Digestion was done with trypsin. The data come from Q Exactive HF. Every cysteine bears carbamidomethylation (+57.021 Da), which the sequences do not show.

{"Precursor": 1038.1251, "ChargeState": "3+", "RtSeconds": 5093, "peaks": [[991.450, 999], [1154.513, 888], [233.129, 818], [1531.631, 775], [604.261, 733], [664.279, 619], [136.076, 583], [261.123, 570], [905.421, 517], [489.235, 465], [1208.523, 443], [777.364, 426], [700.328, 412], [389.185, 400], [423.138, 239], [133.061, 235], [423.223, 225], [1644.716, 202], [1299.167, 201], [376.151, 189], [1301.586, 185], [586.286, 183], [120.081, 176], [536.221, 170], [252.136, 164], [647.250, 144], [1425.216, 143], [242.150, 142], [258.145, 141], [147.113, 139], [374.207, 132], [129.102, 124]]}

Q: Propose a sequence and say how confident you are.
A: IQM(ox)M(ox)QLQSTDPYLDDFYYQNYFEK [almost certain, 99%]

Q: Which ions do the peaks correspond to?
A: 991.45 [y7], 1154.51 [y8], 233.13 [int(PY-CO)], 1531.63 [y11], 604.26 [int(PYLDD)], 664.28 [b5], 136.08 [imm(Y)], 261.12 [int(PY)], 905.42 [b7], 489.24 [int(DPYL)], 1208.52 [b10], 777.36 [b6], 700.33 [y5], 389.19 [b3], 423.14 [int(QM(ox)M(ox))], 423.22 [y3], 1644.72 [y12], 376.15 [int(DPY)], 1301.59 [y9], 586.29 [y4], 120.08 [imm(F)], 536.22 [b4], 647.25 [b5-NH3], 242.15 [b2], 258.15 [y2-H2O], 147.11 [y1], 374.21 [int(PYL)], 129.10 [y1-H2O]

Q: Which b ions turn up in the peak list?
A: b2, b3, b4, b5, b6, b7 and b10.

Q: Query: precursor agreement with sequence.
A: Error +0.5 ppm vs. calculated m/z 1038.1245.

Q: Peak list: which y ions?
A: y1, y3, y4, y5, y7, y8, y9, y11 and y12.